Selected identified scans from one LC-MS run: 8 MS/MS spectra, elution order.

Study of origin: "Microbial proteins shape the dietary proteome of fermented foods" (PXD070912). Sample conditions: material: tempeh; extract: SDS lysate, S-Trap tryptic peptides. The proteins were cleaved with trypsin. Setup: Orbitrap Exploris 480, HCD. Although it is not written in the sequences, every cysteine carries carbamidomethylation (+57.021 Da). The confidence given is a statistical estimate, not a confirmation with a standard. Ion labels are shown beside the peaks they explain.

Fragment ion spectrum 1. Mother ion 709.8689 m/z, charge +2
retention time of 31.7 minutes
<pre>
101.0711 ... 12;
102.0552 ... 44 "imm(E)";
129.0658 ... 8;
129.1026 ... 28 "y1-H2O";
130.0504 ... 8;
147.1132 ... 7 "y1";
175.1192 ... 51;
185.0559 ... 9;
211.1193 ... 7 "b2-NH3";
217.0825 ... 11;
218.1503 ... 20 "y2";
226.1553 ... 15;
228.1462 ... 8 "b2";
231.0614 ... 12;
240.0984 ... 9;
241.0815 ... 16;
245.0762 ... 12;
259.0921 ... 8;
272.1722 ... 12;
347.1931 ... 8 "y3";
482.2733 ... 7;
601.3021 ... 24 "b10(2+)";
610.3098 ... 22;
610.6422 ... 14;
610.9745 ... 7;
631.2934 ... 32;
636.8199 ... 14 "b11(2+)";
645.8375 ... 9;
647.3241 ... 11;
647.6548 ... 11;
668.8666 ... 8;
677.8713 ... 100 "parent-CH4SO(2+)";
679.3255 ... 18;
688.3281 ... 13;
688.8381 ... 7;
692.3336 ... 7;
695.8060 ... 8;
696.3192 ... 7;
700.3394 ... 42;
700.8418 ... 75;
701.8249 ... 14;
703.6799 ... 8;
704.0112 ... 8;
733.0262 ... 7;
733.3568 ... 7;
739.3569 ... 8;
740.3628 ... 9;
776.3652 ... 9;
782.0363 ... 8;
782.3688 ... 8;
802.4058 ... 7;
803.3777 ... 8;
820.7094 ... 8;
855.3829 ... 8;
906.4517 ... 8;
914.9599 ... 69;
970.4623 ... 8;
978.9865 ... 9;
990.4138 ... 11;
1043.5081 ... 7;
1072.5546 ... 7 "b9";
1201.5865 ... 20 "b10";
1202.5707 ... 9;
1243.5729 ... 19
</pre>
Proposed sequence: ARPM[+15.9949]EETKLEAK 90%
Elemental formula: C59H103N17O21S
Mass error: -0.2 ppm
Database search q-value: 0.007

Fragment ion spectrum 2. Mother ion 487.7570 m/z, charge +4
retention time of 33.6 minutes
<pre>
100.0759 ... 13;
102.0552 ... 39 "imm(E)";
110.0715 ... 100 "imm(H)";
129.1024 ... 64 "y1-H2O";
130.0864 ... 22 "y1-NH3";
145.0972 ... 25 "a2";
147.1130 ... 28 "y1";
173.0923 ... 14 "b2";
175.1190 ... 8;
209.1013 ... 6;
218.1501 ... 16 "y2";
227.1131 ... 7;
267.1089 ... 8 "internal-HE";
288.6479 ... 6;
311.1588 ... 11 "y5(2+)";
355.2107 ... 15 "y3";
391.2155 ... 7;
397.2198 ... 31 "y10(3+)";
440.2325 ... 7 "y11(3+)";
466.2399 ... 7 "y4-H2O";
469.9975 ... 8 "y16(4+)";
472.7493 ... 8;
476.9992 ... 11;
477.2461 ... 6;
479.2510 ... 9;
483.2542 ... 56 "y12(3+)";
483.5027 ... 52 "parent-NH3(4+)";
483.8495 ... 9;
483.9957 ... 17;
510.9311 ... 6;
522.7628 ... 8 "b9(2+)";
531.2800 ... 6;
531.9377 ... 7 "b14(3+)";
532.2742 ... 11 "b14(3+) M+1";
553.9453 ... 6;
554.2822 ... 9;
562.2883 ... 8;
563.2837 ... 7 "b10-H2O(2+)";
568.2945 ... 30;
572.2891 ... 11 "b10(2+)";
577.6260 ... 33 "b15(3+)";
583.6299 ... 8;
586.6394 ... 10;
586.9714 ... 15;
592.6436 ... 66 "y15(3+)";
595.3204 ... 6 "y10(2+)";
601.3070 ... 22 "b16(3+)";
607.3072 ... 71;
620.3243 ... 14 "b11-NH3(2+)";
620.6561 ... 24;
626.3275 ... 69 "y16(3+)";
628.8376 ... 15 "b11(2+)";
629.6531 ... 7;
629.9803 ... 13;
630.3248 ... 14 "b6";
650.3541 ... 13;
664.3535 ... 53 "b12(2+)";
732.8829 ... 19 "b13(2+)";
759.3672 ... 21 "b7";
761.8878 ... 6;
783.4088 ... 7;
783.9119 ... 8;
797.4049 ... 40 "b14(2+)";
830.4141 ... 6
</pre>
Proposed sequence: ATARTEEERVIAHEHAK 99%
Elemental formula: C81H134N28O28
Mass error: +3.4 ppm
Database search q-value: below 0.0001

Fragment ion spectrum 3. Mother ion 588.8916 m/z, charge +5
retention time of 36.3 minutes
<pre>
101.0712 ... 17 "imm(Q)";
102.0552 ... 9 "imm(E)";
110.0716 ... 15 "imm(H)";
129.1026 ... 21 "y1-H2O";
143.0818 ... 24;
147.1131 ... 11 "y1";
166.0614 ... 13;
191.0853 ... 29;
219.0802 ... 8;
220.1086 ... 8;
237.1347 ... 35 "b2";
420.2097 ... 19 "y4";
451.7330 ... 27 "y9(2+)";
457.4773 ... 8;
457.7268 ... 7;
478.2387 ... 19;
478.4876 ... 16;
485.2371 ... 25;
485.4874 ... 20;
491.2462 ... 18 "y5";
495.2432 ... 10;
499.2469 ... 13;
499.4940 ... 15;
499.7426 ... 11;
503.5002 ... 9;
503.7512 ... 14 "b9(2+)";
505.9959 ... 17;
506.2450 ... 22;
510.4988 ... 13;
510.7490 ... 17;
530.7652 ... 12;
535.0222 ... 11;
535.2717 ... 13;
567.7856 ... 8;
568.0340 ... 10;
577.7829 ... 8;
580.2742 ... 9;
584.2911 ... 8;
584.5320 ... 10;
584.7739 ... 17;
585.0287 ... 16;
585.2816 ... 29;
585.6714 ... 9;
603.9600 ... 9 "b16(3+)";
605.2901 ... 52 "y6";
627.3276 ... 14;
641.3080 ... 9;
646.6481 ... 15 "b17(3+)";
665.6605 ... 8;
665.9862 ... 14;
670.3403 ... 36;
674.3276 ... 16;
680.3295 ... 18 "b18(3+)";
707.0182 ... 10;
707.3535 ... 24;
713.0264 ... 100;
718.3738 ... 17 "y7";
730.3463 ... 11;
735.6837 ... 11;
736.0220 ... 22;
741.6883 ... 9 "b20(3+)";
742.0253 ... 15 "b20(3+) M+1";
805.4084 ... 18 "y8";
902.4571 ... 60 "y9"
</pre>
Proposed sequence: VHTTTHETVVTTHNHNQTPSINASGEK 90%
Elemental formula: C122H194N40O45
Mass error: +3.2 ppm
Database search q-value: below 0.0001

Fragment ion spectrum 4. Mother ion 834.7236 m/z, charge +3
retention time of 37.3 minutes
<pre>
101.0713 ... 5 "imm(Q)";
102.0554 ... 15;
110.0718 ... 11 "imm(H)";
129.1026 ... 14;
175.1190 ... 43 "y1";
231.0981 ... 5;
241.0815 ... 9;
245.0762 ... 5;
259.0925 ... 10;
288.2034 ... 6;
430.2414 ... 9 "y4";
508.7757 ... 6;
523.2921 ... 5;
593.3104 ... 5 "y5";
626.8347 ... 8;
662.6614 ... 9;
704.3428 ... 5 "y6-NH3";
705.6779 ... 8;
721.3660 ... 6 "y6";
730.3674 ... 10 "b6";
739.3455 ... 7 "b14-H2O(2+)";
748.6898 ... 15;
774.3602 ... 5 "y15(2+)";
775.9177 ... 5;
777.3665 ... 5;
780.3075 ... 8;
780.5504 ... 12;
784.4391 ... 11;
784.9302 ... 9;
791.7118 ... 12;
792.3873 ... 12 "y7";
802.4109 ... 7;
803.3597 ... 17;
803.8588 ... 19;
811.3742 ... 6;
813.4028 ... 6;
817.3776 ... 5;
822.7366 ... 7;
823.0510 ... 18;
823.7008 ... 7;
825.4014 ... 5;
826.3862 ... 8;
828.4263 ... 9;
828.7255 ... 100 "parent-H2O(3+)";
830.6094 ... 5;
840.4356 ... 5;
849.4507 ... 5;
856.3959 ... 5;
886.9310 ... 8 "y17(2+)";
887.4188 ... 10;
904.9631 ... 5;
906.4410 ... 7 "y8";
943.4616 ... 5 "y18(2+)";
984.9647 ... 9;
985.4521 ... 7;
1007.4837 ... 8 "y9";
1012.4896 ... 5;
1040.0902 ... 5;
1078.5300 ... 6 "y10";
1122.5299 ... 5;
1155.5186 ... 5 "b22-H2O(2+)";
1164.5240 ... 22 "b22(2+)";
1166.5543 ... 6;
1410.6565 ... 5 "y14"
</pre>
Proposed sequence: INDHHLPQHSSASATNAQYPSAR 90%
Elemental formula: C105H160N36O36
Mass error: -12.2 ppm
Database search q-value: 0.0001

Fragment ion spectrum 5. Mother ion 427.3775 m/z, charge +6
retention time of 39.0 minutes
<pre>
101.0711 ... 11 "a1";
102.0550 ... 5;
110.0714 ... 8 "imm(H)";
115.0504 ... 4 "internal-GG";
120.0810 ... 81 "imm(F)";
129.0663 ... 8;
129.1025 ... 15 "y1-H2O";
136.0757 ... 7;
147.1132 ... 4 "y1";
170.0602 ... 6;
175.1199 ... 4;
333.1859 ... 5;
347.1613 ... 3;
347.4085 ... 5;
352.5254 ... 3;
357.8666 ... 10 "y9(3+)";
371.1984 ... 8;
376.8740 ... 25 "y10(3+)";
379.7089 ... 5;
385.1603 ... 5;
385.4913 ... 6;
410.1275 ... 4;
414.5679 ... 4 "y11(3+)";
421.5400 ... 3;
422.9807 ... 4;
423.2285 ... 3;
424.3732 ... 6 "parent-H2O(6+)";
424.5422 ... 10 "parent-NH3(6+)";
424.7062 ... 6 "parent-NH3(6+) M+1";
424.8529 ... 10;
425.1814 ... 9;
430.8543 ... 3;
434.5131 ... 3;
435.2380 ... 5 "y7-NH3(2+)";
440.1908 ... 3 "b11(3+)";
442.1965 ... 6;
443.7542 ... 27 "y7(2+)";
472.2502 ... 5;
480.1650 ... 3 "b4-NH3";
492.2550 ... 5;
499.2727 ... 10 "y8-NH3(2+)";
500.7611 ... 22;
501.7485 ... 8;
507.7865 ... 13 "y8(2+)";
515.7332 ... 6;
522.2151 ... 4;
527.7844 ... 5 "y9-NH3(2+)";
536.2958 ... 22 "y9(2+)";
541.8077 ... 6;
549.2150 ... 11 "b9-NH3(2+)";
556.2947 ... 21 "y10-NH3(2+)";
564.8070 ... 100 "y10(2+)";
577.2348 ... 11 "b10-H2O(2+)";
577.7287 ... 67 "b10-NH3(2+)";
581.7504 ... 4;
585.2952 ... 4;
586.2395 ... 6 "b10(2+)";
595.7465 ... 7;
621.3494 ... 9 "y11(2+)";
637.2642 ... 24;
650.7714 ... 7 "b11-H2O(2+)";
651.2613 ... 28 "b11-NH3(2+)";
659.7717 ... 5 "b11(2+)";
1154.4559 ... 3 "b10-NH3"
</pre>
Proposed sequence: QCAHVCRSDGFIGGQCRGPLRK 90%
Elemental formula: C104H171N39O31S3
Mass error: +1.9 ppm
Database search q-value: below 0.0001

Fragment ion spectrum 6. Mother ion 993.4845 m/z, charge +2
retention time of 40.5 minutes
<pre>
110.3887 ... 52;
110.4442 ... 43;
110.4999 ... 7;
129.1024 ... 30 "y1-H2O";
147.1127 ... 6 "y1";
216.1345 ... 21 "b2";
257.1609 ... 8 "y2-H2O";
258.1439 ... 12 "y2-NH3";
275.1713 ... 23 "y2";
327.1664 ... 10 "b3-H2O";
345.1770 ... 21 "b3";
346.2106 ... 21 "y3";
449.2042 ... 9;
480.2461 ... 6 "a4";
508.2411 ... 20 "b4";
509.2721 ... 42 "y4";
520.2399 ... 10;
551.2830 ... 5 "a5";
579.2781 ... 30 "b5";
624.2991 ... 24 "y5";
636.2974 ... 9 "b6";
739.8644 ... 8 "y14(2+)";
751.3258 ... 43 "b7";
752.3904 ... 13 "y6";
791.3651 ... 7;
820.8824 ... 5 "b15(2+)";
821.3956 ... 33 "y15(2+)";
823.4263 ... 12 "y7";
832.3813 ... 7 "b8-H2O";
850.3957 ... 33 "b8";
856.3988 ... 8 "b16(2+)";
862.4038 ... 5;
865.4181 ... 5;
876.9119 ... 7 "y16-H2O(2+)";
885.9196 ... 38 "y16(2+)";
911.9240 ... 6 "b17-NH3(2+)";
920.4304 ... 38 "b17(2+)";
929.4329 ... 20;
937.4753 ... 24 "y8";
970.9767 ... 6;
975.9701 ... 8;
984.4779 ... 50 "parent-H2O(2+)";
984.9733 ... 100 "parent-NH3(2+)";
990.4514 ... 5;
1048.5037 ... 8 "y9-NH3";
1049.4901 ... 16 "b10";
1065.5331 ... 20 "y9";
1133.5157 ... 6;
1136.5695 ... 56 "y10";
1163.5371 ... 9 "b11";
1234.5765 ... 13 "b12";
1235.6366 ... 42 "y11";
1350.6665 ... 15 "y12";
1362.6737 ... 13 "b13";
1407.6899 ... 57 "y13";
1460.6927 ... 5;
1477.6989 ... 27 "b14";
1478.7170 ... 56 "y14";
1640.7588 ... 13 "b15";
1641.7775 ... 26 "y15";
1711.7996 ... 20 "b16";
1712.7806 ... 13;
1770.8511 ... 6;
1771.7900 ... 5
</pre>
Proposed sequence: SKEYAGDVAQNAKDYAQK 99%
Elemental formula: C85H132N24O31
Mass error: +2.7 ppm
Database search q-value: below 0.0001

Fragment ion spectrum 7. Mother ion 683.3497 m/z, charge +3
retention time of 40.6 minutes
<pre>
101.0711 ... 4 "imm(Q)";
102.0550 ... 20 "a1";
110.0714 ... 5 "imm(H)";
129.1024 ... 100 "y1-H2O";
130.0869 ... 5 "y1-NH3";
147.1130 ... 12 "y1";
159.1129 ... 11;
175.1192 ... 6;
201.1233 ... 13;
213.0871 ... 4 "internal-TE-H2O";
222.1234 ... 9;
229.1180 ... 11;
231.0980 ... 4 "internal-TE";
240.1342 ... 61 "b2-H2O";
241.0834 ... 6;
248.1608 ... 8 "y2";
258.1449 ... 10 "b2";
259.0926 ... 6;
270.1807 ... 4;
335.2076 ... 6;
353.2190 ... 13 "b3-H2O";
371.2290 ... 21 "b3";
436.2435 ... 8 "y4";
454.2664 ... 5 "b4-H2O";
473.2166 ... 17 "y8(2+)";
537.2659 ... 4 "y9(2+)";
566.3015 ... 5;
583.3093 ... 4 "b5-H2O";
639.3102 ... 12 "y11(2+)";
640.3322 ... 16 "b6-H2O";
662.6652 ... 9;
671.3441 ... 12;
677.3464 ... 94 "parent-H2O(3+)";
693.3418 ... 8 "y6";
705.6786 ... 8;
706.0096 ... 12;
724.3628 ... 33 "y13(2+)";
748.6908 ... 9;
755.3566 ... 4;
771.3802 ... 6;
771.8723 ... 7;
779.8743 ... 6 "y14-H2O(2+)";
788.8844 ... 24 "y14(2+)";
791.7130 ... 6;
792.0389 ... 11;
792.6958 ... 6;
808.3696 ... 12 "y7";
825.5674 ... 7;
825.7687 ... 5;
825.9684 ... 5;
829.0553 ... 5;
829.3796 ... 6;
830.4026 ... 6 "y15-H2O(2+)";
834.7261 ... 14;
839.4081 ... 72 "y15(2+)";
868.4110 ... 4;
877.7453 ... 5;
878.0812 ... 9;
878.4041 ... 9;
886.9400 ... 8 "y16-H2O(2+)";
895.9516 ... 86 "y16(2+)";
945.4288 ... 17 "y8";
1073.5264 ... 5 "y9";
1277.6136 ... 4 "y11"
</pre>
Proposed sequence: EKLTEGLGFKHDQESTTK 99%
Elemental formula: C88H142N24O32
Mass error: +2.5 ppm
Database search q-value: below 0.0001

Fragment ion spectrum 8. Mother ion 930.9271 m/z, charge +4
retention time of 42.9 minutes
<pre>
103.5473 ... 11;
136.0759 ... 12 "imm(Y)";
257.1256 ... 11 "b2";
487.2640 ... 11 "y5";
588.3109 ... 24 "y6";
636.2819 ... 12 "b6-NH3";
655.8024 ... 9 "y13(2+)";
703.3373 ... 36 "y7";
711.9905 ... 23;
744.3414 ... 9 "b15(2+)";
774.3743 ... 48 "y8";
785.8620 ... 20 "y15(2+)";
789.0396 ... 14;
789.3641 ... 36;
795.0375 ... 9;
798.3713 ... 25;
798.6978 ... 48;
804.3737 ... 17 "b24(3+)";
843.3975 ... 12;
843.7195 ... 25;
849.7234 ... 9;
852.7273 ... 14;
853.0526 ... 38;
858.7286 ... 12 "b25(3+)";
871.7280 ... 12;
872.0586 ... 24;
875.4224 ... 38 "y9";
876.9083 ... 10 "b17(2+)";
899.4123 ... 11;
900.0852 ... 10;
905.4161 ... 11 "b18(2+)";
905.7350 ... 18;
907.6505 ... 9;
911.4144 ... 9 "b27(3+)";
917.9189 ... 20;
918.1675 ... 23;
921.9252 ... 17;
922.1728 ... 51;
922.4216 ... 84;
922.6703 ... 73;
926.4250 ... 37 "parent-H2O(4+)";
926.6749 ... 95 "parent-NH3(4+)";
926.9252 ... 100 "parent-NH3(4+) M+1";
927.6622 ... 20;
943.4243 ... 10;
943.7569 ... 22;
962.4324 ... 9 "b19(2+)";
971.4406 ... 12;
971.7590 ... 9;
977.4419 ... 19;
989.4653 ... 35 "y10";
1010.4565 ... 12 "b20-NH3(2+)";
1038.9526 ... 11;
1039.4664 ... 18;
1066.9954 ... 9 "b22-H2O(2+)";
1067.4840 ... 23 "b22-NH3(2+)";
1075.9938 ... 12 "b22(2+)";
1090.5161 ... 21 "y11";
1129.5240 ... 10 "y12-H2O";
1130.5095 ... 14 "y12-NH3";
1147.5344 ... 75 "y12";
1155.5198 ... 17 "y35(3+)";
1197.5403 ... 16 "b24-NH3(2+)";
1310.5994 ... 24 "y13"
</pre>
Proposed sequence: QQHGTTGGYAGDTGRQHGNIGGPYYGTNTADTGTGPR 90%
Elemental formula: C154H230N52O57
Mass error: +2.6 ppm
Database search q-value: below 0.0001